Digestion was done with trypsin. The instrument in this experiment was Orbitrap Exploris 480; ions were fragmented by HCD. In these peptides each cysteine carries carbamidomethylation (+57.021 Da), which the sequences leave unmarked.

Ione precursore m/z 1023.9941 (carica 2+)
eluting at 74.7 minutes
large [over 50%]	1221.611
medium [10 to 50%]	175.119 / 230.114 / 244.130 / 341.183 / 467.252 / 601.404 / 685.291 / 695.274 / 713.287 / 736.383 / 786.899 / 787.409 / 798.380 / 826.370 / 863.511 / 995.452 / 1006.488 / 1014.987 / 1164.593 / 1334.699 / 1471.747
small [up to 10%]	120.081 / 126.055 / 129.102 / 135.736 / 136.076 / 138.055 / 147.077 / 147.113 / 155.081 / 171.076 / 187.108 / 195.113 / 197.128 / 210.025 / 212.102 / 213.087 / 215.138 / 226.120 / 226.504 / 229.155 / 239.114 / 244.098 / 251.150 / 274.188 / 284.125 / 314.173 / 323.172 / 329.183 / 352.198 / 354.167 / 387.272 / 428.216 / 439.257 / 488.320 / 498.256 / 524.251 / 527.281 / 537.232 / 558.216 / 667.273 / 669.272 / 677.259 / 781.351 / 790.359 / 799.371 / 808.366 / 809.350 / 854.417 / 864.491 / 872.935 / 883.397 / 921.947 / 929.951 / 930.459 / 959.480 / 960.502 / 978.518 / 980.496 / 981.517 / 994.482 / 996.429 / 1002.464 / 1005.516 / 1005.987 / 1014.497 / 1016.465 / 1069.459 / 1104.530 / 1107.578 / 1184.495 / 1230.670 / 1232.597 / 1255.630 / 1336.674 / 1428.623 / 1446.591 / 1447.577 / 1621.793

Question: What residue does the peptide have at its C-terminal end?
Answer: Arginine, written R.

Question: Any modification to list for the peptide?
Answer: The answer is no.

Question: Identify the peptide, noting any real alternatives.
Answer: STNGDTHLGGEDFDITLVR
Assignment confidence: firm

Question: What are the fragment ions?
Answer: immonium F at 120.08, b(2)-H2O at 171.08, y(1) at 175.12, internal IT-H2O at 197.13, internal IT at 215.14, internal TH at 239.11, internal HL at 251.15, y(2) at 274.19, internal THL at 352.20, y(3) at 387.27, y(4) at 488.32, b(6)-H2O at 558.22, y(5) at 601.40, a(7) at 685.29, b(7)-H2O at 695.27, b(7) at 713.29, y(13)++ at 736.38, y(14)++ at 786.90, a(8) at 798.38, b(8)-H2O at 808.37, b(8)-NH3 at 809.35, b(8) at 826.37, y(7) at 863.51, y(16)++ at 872.94, b(9) at 883.40, y(17)++ at 929.95, y(17)++ 13C at 930.46, y(8) at 978.52, p-H2O++ at 1014.99, b(11) at 1069.46, y(9) at 1107.58, y(10) at 1164.59, b(12) at 1184.50, y(11) at 1221.61, y(12) at 1334.70, b(14) at 1446.59, y(13) at 1471.75

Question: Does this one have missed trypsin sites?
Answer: Missed cleavages: none.

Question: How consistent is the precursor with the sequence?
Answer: Error +4.0 ppm vs. calculated m/z 1023.9900.

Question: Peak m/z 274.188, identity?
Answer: m/z 274.188 = y(2); the last 2 residues (VR), charge 1+.